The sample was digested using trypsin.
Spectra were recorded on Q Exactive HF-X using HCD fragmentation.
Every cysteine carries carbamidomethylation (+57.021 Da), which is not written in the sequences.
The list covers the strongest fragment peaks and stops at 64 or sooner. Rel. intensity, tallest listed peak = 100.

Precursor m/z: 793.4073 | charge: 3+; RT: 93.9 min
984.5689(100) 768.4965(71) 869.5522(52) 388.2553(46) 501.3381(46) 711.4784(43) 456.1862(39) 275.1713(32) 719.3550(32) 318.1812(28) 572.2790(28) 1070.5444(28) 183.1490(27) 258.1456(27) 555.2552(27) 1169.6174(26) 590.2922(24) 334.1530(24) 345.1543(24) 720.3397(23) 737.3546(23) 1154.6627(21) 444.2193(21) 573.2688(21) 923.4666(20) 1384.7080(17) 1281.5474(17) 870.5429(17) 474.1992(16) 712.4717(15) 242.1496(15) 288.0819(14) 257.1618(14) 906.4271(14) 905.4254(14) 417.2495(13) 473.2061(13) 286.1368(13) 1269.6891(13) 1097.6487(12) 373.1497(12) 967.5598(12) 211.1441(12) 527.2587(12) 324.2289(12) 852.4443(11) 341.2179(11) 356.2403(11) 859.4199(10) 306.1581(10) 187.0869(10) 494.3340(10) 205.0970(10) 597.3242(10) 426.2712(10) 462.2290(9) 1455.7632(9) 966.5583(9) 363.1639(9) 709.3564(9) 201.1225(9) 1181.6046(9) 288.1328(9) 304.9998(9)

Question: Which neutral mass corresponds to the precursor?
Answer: It is 2377.200 Da, since (m/z − 1.00728) × 3 gives that value.

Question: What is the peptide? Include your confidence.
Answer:
1. QGGFTVFWADDGLDTGPILLQK: 99%

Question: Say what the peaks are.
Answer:
mz,ion
183.1490,internal PI-CO
201.1225,internal TV
205.0970,internal GF
211.1441,internal PI
242.1496,internal LQ
257.1618,y2-H2O
258.1456,y2-NH3
275.1713,y2
286.1368,internal DGL
288.0819,internal DDG
306.1581,internal FW-CO
324.2289,internal PIL
334.1530,internal FW
356.2403,y6 2+
363.1639,internal GGFT
373.1497,b4-NH3
388.2553,y3
426.2712,y8-H2O 2+
473.2061,b5-H2O
474.1992,b5-NH3
501.3381,y4
572.2790,b6-H2O
573.2688,b6-NH3
590.2922,b6
711.4784,y6
719.3550,b7-H2O
720.3397,b7-NH3
737.3546,b7
768.4965,y7
869.5522,y8
905.4254,b8-H2O
906.4271,b8-NH3
966.5583,y9-H2O
967.5598,y9-NH3
984.5689,y9
1097.6487,y10
1154.6627,y11
1269.6891,y12
1281.5474,b12
1384.7080,y13
1455.7632,y14